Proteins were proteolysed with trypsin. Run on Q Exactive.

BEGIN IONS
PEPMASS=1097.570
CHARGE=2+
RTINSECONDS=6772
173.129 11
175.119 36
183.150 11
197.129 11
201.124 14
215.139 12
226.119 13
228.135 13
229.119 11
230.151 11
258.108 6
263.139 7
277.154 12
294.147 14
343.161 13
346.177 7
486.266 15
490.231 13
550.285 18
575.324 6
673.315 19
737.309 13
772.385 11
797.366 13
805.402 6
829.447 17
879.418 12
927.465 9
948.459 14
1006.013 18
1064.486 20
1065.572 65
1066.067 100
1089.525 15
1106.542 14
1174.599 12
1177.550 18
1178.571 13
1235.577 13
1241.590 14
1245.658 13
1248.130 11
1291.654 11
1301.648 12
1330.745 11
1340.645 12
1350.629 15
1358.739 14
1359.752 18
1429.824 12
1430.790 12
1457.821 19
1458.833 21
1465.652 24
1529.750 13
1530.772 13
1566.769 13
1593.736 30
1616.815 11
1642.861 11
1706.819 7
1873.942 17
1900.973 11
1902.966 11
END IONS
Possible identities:
* ISERPVFPFTAIVGQEEM[+15.9949]K (prob. 0.85)
Chemical formula: C99H156N24O30S; Calculated monoisotopic mass: 2193.1140 Da; Explained intensity: 24%; Neutral mass: 2193.125 Da
Peaks accounted for: a2 at 173.129, b2 at 201.124, y2-64 at 230.151, y2 at 294.147, b4 at 486.266, y6-64 at 673.315, y6 at 737.309, y7-64 at 772.385, b7 at 829.447, b11 at 1245.658, a12 at 1330.745, b12 at 1358.739, b12 iso1 at 1359.752, a13 at 1429.824, b13 at 1457.821, b13 iso1 at 1458.833, b17 at 1900.973